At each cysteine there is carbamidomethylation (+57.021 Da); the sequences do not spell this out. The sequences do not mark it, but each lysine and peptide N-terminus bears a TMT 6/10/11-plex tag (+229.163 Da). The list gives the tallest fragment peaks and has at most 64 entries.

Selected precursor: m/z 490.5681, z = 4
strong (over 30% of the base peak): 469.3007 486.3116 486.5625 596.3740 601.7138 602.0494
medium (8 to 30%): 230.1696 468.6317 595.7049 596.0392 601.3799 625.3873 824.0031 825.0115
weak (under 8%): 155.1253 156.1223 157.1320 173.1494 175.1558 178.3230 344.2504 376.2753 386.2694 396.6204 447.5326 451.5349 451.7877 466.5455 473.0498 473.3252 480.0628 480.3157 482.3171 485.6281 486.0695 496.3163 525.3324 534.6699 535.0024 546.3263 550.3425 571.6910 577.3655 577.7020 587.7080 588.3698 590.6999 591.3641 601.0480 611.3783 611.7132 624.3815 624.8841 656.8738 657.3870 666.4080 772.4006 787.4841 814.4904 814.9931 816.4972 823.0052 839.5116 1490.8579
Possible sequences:
  REQEKKPK (confidence 90%)
Chemical formula: C76[13C]16H159N19[15N]4O22; Calculated monoisotopic mass: 1958.2448 Da; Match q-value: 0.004; Protein: Leucine-rich repeat-containing protein 59 (LRRC59, Q96AG4); Location: 211-218; Protein's organism: Homo sapiens
Fragment ions:
mz,ion
230.1696,cleaved tag
376.2753,y1
386.2694,b1
396.6204,y4^3
473.3252,y2
482.3171,y6^3
486.0695,p-18^4
486.3116,p-17^4
486.5625,p-17^4 M+1
496.3163,b6^3
525.3324,y7^3
772.4006,b4
787.4841,y7^2

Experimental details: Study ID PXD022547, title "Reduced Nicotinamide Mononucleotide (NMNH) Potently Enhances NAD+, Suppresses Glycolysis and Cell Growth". Species: Homo sapiens. Conditions of this sample: material: cultured cells. Digest: trypsin. MS/MS on Orbitrap Fusion Lumos, fragmentation by HCD.